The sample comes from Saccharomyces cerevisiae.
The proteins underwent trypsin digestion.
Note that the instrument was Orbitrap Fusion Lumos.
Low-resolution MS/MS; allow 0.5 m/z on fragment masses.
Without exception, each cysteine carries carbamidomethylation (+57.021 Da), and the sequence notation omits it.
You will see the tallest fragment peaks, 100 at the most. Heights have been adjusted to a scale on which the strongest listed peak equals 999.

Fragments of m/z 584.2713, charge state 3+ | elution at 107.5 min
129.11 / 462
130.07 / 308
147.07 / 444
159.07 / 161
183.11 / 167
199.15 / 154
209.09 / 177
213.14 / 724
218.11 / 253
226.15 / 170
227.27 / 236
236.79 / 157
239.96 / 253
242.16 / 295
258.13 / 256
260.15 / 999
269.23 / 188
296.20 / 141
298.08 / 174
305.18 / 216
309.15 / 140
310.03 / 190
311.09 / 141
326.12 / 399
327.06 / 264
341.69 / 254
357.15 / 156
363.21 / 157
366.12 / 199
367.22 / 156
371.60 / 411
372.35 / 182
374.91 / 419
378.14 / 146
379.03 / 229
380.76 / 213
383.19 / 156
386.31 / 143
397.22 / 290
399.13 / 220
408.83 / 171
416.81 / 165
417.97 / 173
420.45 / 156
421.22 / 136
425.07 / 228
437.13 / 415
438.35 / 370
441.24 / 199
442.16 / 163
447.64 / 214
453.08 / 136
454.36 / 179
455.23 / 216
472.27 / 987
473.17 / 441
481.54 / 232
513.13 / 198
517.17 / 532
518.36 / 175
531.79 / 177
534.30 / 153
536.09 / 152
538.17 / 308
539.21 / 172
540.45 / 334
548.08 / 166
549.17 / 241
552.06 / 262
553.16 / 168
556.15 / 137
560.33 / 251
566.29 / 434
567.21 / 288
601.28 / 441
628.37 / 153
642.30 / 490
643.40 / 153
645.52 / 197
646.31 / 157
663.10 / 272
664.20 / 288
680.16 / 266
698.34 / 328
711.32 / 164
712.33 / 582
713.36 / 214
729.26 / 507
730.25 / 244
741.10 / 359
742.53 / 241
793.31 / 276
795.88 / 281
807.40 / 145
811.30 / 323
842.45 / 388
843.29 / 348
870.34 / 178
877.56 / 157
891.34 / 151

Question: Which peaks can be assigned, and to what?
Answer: 129.11 y1-H2O, 147.07 y1, 242.16 y2-H2O, 258.13 b2, 260.15 y2, 357.15 y3-H2O, 425.07 b3, 472.27 y4, 536.09 b4-NH3, 601.28 y5, 664.20 b5-H2O or y11++, 698.34 b6-H3PO4 or y12-H3PO4++, 711.32 y6-H2O, 729.26 y6, 730.25 y6 isotope, 811.30 y13++, 842.45 y7

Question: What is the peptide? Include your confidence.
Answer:
  EQS[+79.9663]QENILQEPDLK (prob. 0.99)

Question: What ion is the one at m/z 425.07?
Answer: Peak m/z 425.07 -> b3: the first 3 residues (EQS), charge 1+.

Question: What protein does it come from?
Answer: ATPase histone chaperone YTA7 (YTA7, P40340), residues 1140 to 1153.